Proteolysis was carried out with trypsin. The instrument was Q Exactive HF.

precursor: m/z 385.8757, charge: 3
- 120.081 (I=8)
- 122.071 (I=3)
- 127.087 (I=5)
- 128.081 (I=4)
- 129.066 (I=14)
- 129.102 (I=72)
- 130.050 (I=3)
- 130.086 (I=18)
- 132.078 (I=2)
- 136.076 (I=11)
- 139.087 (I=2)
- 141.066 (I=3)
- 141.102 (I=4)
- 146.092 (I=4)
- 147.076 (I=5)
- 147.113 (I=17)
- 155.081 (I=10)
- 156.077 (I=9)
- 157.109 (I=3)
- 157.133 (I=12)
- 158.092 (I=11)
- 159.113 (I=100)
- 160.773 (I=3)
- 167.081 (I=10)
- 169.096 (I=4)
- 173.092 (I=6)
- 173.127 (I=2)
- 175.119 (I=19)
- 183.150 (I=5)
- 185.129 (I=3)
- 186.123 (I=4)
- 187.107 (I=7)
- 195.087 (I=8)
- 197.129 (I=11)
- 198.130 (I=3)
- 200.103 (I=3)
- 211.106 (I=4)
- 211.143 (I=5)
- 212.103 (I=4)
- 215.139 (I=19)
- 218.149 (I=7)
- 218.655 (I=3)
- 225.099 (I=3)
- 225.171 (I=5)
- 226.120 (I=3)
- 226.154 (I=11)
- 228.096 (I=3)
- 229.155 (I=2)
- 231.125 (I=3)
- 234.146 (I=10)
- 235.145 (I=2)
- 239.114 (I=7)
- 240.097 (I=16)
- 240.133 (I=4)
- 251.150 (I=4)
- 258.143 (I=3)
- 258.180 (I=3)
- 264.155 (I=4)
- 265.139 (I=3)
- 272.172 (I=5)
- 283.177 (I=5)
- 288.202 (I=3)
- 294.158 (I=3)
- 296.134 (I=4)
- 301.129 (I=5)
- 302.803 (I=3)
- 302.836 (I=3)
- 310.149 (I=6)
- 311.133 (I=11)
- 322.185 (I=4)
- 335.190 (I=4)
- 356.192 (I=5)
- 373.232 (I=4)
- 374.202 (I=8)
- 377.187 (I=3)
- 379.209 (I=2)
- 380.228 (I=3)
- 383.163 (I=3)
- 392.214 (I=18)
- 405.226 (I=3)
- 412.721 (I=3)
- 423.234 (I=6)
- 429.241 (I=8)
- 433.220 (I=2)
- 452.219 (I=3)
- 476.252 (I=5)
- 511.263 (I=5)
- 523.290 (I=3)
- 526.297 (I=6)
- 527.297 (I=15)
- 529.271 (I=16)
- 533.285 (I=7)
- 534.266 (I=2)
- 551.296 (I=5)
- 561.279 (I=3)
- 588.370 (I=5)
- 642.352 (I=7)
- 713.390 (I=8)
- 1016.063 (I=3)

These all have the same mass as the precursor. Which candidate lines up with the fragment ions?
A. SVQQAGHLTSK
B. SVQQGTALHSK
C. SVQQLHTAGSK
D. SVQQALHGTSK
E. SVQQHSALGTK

Chosen: D (SVQQALHGTSK).

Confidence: high, 99%
Annotation: y(1)-H2O = 129.102, y(1)-NH3 = 130.086, y(1) = 147.113, a(2) = 159.113, b(2)-H2O = 169.096, b(2) = 187.107, y(2) = 234.146, y(5)++ = 265.139, int HGT = 296.134, int ALH = 322.185, y(3) = 335.190, int VQQ = 356.192, y(4)-H2O = 374.202, int ALHG = 379.209, int HGTS = 383.163, y(4) = 392.214, y(8)-NH3++ = 412.721, y(9)-H2O++ = 476.252, y(5)-H2O = 511.263, y(5) = 529.271, y(6) = 642.352, y(7) = 713.390